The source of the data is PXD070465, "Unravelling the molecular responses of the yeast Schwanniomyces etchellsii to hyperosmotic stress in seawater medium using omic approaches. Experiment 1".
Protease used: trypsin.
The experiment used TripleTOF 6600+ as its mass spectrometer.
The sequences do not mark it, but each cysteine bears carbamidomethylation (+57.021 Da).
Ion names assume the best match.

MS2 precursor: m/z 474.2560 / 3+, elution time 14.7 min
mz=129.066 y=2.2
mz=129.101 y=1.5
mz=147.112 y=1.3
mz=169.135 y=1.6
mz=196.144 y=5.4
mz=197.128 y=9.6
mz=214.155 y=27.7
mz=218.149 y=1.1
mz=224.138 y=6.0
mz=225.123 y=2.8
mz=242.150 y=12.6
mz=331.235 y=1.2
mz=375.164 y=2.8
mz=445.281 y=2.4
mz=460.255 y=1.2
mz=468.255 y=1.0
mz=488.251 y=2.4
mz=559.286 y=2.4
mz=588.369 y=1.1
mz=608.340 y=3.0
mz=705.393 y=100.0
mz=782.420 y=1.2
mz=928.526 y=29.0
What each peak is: 147.112 [y1+], 588.369 [y6+], 129.101 [y1-H2O+], 468.255 [precursor-H2O+++]
Ranking:
1. [Acetyl]-SGAHTISHLSAGLK [60%]
2. KISSMDELNAIAK isolated at M+1 [5%]